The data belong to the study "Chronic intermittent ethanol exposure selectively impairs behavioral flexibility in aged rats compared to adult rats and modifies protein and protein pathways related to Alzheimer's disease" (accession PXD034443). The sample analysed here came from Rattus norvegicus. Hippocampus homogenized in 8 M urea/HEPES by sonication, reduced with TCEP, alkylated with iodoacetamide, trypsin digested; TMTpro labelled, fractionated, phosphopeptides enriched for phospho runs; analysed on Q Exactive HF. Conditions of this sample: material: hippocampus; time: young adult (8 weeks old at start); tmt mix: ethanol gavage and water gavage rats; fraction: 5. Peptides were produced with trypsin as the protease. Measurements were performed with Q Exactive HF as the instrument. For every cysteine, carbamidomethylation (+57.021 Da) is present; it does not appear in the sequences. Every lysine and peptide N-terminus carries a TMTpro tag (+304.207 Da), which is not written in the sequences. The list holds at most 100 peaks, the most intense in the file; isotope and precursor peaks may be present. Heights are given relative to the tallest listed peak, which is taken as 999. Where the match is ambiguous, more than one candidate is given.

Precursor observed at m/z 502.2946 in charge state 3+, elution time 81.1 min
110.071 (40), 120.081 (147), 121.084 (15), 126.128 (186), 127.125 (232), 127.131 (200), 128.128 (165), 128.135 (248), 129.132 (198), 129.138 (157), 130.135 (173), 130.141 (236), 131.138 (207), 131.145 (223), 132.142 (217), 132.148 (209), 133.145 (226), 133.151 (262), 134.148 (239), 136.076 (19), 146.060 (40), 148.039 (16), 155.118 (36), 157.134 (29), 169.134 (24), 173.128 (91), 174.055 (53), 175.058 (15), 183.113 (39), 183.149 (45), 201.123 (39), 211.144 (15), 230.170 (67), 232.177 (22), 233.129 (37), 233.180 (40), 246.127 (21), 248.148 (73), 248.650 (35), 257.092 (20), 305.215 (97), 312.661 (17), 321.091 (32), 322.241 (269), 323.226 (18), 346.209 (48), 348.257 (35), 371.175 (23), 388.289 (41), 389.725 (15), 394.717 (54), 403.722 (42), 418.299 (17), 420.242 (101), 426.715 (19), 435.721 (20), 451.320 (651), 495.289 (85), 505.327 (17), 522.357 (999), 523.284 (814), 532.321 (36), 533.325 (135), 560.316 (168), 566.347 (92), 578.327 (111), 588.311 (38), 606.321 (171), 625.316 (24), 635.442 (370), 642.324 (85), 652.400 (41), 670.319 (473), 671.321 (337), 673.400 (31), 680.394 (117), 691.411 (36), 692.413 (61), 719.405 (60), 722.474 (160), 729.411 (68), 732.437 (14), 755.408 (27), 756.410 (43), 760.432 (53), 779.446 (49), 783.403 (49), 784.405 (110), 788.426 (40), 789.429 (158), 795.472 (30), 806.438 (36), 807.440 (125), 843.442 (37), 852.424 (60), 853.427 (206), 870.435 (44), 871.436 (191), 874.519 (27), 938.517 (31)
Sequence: CLLDTFK
Match probability: 0.60
Neutral mass: 1503.862 Da
Interpreted peaks:
* 451.320 = y_1
* 578.327 = b_2
* 691.411 = b_3
* 806.438 = b_4
* 560.316 = b_2-H2O
* 673.400 = b_3-H2O
* 788.426 = b_4-H2O
* 120.081 = F immonium
* 305.215 = whole tag
* 126.128 = reporter ion
* 127.125 = reporter ion
* 127.131 = reporter ion
* 128.128 = reporter ion
* 128.135 = reporter ion
* 129.132 = reporter ion
* 129.138 = reporter ion
* 130.135 = reporter ion
* 130.141 = reporter ion
* 131.138 = reporter ion
* 131.145 = reporter ion
* 132.142 = reporter ion
* 132.148 = reporter ion
* 133.145 = reporter ion
* 133.151 = reporter ion
* 134.148 = reporter ion
* 121.084 = F immonium iso1